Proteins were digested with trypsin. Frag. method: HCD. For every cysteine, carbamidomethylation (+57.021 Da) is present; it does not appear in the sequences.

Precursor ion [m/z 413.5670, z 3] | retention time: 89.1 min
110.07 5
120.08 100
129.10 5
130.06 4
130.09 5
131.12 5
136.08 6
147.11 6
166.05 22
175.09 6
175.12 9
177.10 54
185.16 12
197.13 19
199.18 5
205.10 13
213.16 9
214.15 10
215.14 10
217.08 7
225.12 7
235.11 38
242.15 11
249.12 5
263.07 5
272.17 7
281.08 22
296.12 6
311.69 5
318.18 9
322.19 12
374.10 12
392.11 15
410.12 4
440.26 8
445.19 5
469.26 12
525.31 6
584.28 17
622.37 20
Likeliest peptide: DFIQIPHLQK (confidence 90%)
Modified residues: none
Mass error: -2.2 ppm
Backbone bonds with an ion: 3 of 9
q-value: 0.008
Order taken from the database: D1-I5, H7-Q9
Peak annotations: {"147.11": "y1", "525.31": "y4", "622.37": "y5", "311.69": "y5++", "129.10": "y1-H2O", "130.09": "y1-NH3", "235.11": "a2", "110.07": "imm(H)", "120.08": "imm(F)"}